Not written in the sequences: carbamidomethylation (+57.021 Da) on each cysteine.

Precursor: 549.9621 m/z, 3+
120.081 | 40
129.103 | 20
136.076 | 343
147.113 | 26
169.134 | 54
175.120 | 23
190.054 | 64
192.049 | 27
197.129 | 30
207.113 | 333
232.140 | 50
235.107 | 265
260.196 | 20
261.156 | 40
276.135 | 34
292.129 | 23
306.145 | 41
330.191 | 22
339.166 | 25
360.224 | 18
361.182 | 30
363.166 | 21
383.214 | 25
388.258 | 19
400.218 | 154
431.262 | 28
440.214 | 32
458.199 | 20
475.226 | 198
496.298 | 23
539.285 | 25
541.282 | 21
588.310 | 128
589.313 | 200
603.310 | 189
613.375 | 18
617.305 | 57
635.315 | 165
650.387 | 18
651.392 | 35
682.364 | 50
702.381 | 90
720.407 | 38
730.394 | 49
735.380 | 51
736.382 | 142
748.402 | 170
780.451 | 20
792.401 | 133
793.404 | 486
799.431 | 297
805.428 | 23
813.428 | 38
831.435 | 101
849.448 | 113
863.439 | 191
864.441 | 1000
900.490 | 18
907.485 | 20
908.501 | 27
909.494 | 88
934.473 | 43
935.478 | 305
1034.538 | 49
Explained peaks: y8+ at 799.43 | y6+ at 603.31 | b7+ at 748.40 | b6+ at 635.32 | y8++ at 400.22 | b8+ at 849.45 | b8-H2O+ at 831.44 | y7+ at 702.38 | b6-H2O+ at 617.31 | b7-H2O+ at 730.39 | y2+ at 261.16 | a7+ at 720.41 | internal PVGDA at 440.21 | y4+ at 431.26 | y1+ at 147.11 | internal PVGDAV at 539.29 | b3-H2O+ at 330.19 | y1-H2O+ at 129.10 | y3+ at 360.22
Proposed sequence: HPLTGELTPVGDAVNK
Reliability: 0.99
Competing matches: n/a
PTMs: none
Precursor mass error: +1.0 ppm
Share of listed intensity explained: 25%
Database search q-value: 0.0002
Protein: Uncharacterized protein LOC113494126 isoform X1 (LOC113494126, A0A7E5VIJ3)
Species: Trichoplusia ni

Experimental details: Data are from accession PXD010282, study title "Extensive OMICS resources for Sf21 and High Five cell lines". The study's record names Spodoptera frugiperda and Trichoplusia ni. The proteins had been digested by trypsin. Processing: isotope clusters collapsed and converted to charge 1; other peaks left as measured.